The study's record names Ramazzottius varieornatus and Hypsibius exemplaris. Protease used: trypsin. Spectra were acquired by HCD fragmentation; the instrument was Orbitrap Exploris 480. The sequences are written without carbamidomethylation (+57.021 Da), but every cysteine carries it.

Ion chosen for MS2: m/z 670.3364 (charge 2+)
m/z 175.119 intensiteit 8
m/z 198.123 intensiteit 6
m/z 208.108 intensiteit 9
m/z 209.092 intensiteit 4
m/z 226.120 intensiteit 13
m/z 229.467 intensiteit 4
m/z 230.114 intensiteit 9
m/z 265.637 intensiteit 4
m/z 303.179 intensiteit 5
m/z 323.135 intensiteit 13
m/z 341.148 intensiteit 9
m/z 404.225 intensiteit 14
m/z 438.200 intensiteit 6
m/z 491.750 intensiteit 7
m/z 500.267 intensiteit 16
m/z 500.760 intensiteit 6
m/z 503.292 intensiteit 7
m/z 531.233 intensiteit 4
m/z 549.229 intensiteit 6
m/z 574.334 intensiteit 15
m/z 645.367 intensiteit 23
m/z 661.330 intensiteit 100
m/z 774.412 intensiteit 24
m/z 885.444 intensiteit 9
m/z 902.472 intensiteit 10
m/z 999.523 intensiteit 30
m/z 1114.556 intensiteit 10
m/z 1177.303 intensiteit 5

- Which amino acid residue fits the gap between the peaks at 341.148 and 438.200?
  The separation is 97.052, consistent with proline (P) at residue mass 97.053.

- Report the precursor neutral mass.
  (m/z − 1.00728) × 2 = 1338.658 Da.

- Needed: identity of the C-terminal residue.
  It is arginine (R).

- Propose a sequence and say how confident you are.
  QPDPQEAAVTQR
Conf.: high
Alternative assignments: none in contention

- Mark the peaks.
  y1 175.119, a2 198.123, b2-18 208.108, b2-17 209.092, b2 226.120, internal-TQ 230.114, y2 303.179, b3-18 323.135, b3 341.148, y3 404.225, b4 438.200, y9-17^2 491.750, y9^2 500.267, y4 503.292, b5-17 549.229, y5 574.334, y6 645.367, precursor-18^2 661.330, y7 774.412, y8-17 885.444, y8 902.472, y9 999.523, y10 1114.556

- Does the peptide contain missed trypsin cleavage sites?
  None.